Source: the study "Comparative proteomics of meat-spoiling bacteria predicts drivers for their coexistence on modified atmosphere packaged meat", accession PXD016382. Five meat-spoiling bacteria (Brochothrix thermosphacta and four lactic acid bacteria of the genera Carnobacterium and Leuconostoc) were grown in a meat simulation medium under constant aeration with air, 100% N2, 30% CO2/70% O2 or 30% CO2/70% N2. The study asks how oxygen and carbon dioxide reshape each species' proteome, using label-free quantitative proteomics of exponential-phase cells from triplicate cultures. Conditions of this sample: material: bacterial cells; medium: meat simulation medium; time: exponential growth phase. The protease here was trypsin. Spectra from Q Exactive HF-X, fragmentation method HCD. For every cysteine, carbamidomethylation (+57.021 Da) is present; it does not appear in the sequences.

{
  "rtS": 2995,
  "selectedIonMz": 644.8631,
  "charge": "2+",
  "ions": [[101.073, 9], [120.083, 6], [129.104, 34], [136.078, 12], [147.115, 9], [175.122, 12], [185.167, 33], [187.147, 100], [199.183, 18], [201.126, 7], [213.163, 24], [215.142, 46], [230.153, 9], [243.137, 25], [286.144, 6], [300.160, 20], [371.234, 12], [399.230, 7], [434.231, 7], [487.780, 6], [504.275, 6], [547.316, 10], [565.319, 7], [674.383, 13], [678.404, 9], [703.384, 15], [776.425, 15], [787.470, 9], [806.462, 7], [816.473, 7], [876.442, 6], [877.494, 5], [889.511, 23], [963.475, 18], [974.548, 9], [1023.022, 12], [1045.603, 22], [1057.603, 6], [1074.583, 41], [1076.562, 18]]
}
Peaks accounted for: 147.115 = y1, 504.275 = y4, 674.383 = y6, 787.470 = y7, 1074.583 = y10, 215.142 = b2, 129.104 = y1-H2O, 371.234 = y3-H2O, 187.147 = a2, 286.144 = int(GID), 300.160 = int(ELG), 399.230 = int(LGID)
Top hit: TIGTELGIDEIK 90%
PTMs: none | Monoisotopic mass: 1287.6922 Da | Precursor mass error: +15.1 ppm | Explained intensity: 46% | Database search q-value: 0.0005 | From protein: Cadmium-translocating P-type ATPase (cadA, A0A7Z8G4N3) | Neutral mass: 1287.712 Da | Residues whose order the peaks leave open: T1-I2, G3-E5, G7-I8, D9-I11